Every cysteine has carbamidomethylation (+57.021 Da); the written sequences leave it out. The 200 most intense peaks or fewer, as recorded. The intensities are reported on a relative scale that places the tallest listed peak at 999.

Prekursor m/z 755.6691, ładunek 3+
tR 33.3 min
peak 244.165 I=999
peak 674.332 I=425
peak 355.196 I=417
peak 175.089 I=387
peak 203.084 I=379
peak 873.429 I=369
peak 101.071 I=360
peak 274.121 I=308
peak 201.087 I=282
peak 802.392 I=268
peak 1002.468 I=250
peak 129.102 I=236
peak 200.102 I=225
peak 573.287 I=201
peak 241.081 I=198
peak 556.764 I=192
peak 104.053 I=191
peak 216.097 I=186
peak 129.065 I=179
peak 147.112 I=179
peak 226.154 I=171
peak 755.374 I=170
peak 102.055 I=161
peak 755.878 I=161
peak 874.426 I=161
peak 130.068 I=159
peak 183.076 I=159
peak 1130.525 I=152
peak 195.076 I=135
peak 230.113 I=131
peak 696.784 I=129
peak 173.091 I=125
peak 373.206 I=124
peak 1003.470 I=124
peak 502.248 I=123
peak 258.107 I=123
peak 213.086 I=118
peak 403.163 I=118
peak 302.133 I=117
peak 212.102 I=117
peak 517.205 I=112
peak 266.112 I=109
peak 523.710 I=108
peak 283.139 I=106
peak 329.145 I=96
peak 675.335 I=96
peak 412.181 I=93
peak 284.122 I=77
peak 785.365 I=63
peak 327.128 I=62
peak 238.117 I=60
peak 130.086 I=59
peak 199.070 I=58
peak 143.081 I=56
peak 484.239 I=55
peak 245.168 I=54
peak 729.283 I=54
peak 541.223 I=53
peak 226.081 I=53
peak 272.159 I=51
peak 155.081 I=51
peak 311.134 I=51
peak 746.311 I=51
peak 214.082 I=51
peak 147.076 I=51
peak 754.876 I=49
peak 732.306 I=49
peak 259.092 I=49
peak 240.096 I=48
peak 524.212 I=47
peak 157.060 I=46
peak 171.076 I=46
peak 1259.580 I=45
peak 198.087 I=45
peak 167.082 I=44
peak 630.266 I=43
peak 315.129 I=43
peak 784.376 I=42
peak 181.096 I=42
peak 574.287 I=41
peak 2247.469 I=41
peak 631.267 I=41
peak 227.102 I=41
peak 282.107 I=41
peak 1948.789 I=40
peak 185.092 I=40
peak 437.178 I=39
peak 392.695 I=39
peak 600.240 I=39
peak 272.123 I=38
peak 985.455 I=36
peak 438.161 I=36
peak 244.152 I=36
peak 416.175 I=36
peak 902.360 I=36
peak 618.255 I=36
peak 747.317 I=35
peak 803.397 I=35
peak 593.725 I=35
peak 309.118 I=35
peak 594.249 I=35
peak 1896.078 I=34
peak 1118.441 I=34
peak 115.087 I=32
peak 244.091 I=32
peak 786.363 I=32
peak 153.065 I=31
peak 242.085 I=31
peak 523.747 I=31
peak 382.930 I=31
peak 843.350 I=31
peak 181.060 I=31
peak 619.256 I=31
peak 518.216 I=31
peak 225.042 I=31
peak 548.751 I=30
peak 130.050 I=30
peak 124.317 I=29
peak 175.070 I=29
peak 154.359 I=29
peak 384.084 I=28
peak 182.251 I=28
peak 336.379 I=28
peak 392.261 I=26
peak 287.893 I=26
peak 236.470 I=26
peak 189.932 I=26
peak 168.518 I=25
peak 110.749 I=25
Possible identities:
- MAAENTQSSSGAQEAQTAEEPK | 0.99
Molecular formula: C89H145N27O40S
Precursor mass error: -0.4 ppm
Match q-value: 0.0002
Residues whose order the peaks leave open: M1-A2, S8-A12
Ions assigned: 101.071 [imm. Q]; 102.055 [imm. E]; 104.053 [imm. M]; 115.087 [internal-AA-CO]; 129.065 [internal-GA]; 129.102 [y1-H2O]; 130.086 [y1-NH3]; 143.081 [internal-AA]; 147.076 [internal-SS-CO]; 147.112 [y1]; 155.081 [internal-TA-H2O]; 157.060 [internal-SS-H2O]; 173.091 [internal-TA]; 175.070 [internal-SS]; 175.089 [a2]; 183.076 [internal-AE-H2O]; 198.087 [internal-NT-H2O]; 200.102 [internal-AQ]; 201.087 [internal-AE]; 203.084 [b2]; 212.102 [internal-TQ-H2O]; 216.097 [internal-NT]; 226.081 [internal-EN-H2O]; 226.154 [y2-H2O]; 227.102 [internal-EP]; 230.113 [internal-TQ]; 240.096 [internal-QE-H2O]; 241.081 [internal-EE-H2O]; 242.085 [internal-EE-H2O isotope]; 244.091 [internal-EN]; 244.165 [y2]; 245.168 [y2 isotope]; 258.107 [internal-QE]; 259.092 [internal-EE]; 272.123 [internal-AAE]; 274.121 [b3]; 284.122 [internal-TAE-H2O]; 302.133 [internal-TAE]; 311.134 [internal-AQE-H2O]; 315.129 [internal-AEN]; 329.145 [internal-AQE]; 355.196 [y3-H2O]; 373.206 [y3]; 392.695 [y7-H2O++]; 403.163 [b4]; 416.175 [internal-AENT]; 484.239 [y4-H2O]; 502.248 [y4]; 517.205 [b5]; 556.764 [y10-H2O++]; 573.287 [y5]; 574.287 [y5 isotope]; 600.240 [b6-H2O]; 618.255 [b6]; 674.332 [y6]; 675.335 [y6 isotope]; 729.283 [b7-NH3]; 746.311 [b7]; 747.317 [b7 isotope]; 784.376 [y7-H2O]; 785.365 [y7-NH3]; 786.363 [y7-NH3 isotope]; 802.392 [y7]; 803.397 [y7 isotope]; 873.429 [y8]; 874.426 [y8 isotope]; 902.360 [b9-H2O]; 1002.468 [y9]; 1003.470 [y9 isotope]; 1118.441 [b12-NH3]; 1130.525 [y10]

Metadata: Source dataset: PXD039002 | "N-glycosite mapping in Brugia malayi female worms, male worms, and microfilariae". organism=Brugia malayi. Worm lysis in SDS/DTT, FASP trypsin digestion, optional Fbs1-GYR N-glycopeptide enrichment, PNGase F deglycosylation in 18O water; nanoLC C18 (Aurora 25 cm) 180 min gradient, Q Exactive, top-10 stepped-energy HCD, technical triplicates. Experimental condition: material: whole worms; time: adult female; treatment: PNGase F deglycosylation in 18O water; extract: total tryptic peptides (no enrichment). The digestion used trypsin. The fragmentation method was HCD, and the measurements were made on Q Exactive.